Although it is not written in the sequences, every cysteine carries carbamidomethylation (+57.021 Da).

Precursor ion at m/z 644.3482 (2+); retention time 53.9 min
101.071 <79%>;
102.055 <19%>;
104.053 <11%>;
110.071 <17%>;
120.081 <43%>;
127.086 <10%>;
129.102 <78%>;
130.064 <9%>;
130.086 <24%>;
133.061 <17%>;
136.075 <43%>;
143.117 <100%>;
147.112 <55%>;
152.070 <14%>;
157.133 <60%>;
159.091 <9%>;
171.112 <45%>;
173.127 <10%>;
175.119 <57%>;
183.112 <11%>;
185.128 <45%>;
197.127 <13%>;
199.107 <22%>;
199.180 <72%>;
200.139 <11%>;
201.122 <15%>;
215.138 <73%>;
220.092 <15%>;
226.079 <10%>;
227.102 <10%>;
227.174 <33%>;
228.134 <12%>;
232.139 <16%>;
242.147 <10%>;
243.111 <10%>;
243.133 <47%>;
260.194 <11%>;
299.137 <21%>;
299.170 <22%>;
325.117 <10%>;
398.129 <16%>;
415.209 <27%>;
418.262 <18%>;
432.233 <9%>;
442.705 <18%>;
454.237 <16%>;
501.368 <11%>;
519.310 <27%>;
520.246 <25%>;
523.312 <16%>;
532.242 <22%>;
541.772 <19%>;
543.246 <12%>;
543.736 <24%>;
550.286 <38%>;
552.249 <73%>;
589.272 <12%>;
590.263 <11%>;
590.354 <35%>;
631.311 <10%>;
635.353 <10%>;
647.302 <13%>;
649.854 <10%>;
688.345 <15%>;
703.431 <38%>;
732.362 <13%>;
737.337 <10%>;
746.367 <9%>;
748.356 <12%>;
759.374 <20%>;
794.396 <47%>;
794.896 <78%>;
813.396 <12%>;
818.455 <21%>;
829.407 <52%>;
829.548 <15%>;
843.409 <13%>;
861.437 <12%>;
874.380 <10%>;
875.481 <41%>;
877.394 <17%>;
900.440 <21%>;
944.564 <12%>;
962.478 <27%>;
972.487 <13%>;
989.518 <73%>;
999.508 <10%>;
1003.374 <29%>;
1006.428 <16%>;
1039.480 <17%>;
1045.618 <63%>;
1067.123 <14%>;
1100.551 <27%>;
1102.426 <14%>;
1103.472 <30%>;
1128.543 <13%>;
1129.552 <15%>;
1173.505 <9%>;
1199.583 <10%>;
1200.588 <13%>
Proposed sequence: GLQNGDLATSAIK (99%)
Chemical formula: C54H94N16O20; Calculated monoisotopic mass: 1286.6830 Da; Error: -0.9 ppm; Explained intensity: 30%; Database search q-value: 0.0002; Species: Marchantia polymorpha; Observed mass: 1286.682 Da
Peak assignments:
y1: 147.112
y2: 260.194
y4: 418.262
y5: 519.310
y6: 590.354
y7: 703.431
y8: 818.455
y9: 875.481
y10: 989.518
b2: 171.112
b3: 299.170
y1-H2O: 129.102
y1-NH3: 130.086
y10-NH3: 972.487
y11-NH3: 1100.551
y11-H2O++: 550.286
a2: 143.117
precursor-H2O++: 635.353
immonium Q: 101.071
Further peaks fit a co-eluting peptide: LLDPGPHAEVAPTVNNER, charge 3, m/z 643.67; its peaks: y1 175.119, b2 227.174, y4 532.242, y5 631.311, y6 732.362, y7 829.407

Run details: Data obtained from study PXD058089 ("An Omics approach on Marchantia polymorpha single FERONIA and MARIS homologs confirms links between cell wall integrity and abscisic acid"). Derived from Marchantia polymorpha. Experimental condition: run type: fraction series; material: thallus with rhizoids; pooled conditions: Tak-1, Tak-2, Mpfer-1, Mpmri-1; extract: strong cation exchange fractionation; fraction: SCX fraction 7. Digestion: trypsin. Acquired on Q Exactive Plus with HCD.